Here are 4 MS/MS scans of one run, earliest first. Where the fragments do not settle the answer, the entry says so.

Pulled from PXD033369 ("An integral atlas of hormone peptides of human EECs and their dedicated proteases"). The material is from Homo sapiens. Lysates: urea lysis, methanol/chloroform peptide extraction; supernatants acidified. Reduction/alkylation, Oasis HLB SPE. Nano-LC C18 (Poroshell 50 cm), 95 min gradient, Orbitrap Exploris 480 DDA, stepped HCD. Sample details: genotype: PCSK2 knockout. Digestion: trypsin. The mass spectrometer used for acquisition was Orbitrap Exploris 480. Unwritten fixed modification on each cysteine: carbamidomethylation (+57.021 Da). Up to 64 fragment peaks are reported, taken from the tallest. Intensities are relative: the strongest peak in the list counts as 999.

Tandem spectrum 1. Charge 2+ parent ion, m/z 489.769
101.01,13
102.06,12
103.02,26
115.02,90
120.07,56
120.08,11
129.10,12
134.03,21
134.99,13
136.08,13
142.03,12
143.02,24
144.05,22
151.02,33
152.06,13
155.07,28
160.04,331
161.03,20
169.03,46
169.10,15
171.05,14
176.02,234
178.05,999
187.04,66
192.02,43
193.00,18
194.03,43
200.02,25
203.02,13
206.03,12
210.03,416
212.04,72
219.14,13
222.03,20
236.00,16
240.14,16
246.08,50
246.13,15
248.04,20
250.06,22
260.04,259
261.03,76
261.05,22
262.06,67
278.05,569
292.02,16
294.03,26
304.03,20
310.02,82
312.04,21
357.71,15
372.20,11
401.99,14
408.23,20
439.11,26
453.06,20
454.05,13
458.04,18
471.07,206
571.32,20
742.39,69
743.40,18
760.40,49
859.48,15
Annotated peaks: 102.06 y_1-H2O; 120.07 y_1; 169.10 b_2; 219.14 y_2; 240.14 b_3; 408.23 b_5; 571.32 y_6; 742.39 b_9-H2O; 760.40 b_9; 859.48 b_10
Interpretation: APAPAPPGTVT (favoured, 65%)
Neutral mass: 977.523 Da

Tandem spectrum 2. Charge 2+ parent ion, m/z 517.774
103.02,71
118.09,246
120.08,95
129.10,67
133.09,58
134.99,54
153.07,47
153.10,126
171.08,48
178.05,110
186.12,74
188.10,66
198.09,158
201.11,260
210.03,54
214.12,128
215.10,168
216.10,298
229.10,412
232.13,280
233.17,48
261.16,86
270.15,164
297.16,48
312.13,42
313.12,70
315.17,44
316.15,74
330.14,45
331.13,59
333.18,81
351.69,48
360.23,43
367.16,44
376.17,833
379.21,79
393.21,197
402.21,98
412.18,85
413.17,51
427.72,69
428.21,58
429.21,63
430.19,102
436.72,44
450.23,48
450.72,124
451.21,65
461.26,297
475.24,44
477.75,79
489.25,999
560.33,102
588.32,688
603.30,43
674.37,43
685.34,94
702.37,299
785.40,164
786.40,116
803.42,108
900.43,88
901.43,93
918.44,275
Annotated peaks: 118.09 y_1; 120.08 imm. F; 188.10 NT-CO internal; 201.11 a_2; 214.12 y_2-H2O; 215.10 y_2-NH3; 216.10 NT internal; 229.10 b_2; 232.13 y_2; 233.17 FI-CO internal; 261.16 FI internal; 312.13 NTN-H2O internal; 315.17 y_3-H2O; 316.15 y_3-NH3; 330.14 NTN internal; 333.18 y_3; 360.23 FIV internal; 376.17 b_3; 429.21 y_4-H2O; 430.19 y_4-NH3; 461.26 a_4; 489.25 b_4; 560.33 a_5; 588.32 b_5; 685.34 b_6-NH3; 702.37 b_6; 785.40 b_7-H2O; 803.42 b_7; 900.43 b_8-NH3
Interpretation: PMFIVNTNV (secure, 99%)
Molecular formula: C47H75N11O13S
Calculated monoisotopic mass: 1033.5267 Da
Bonds covered: 7 of 8
Neutral mass: 1033.533 Da

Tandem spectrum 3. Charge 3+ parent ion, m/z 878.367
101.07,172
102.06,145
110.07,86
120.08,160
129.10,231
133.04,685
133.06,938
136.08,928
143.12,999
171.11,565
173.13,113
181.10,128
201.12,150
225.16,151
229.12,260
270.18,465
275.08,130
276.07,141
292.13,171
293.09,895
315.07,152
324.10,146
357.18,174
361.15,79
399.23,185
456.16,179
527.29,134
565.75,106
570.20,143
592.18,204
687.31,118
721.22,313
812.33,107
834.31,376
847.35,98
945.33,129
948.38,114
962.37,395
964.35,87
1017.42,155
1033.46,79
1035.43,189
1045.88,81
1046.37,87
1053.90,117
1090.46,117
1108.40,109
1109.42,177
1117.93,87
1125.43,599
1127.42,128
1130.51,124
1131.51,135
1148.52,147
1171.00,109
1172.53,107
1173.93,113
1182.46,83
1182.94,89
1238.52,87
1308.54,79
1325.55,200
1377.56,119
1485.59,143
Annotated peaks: 101.07 imm. Q; 102.06 imm. E; 133.04 imm. C(cam); 133.06 y_1; 136.08 imm. Y; 143.12 a_2; 171.11 b_2; 173.13 SI-CO internal; 201.12 SI internal; 229.12 VE internal; 270.18 b_3; 275.08 y_2-H2O; 276.07 y_2-NH3; 292.13 YQ internal; 293.09 y_2; 324.10 YC internal; 357.18 VEQ internal; 361.15 SIC internal; 399.23 b_4; 456.16 y_3; 527.29 b_5; 570.20 y_4; 687.31 b_6; 721.22 y_5; 834.31 y_6; 847.35 b_7; 945.33 y_7-NH3; 948.38 b_8; 962.37 y_7; 1017.42 b_9-H2O; 1035.43 b_9; 1108.40 y_8-NH3; 1125.43 y_8; 1130.51 b_10-H2O; 1131.51 b_10-H2O 13C; 1148.52 b_10; 1238.52 y_9; 1308.54 b_11; 1325.55 y_10; 1377.56 b_12-H2O; 1485.59 y_11
Interpretation: GIVEQCCTSICSLYQLENYCN plus a sodium ion in place of a proton (+21.982 Da), site not determined (probable, 90%)
Neutral mass: 2632.079 Da

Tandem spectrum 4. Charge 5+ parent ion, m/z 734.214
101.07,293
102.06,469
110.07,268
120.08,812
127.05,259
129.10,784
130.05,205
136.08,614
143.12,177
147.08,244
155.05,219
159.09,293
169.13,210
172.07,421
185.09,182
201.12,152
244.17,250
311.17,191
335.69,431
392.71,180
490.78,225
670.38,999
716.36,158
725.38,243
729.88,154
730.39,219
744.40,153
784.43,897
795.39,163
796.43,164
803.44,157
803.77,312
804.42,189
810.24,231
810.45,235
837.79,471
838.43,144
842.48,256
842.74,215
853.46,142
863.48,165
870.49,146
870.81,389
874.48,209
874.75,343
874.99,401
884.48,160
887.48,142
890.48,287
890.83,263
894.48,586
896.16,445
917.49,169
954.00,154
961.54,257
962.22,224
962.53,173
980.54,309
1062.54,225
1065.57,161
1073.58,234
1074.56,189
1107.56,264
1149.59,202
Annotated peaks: 101.07 imm. Q; 102.06 imm. E; 120.08 imm. F; 129.10 y_1-H2O; 155.05 b_2-NH3; 172.07 b_2; 244.17 y_2; 311.17 PVN internal; 335.69 y_6++; 392.71 y_7++; 490.78 y_9++; 670.38 y_6; 784.43 y_7; 896.16 b_24+++; 961.54 b_26+++; 980.54 y_9; 1073.58 b_19++
Interpretation: GNEEAQIFRPLKFNTTSVIKIAVEPVNPSELPK selected as M+1 (uncertain, 60%)
Neutral mass: 3666.034 Da (M+1 peak)